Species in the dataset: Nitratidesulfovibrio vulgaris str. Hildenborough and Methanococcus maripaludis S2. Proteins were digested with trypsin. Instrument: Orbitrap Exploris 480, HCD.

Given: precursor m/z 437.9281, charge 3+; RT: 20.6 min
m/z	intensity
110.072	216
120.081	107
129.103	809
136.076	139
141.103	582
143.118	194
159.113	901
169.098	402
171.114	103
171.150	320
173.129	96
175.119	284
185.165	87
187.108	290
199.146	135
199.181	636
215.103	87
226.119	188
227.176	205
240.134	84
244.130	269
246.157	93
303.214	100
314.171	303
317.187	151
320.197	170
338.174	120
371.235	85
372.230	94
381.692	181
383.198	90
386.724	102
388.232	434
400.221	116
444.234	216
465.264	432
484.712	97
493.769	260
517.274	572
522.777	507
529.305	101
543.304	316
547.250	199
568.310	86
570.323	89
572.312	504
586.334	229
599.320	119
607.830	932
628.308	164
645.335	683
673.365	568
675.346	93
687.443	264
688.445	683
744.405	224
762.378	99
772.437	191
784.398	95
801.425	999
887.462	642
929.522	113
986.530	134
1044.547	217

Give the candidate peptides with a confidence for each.
LIVVDVSGPEKR (confident)

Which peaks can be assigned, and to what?
887.462 y8, 199.181 a2, 673.365 y6, 543.304 y10++, 314.171 int(VVD), 175.119 y1, 244.130 int(VSG), 493.769 y9++, 586.334 y5, 444.234 y8++, 227.176 b2, 772.437 y7, 226.119 int(VSG-H2O), 986.530 y9, 386.724 y7++, 529.305 y4, 303.214 y2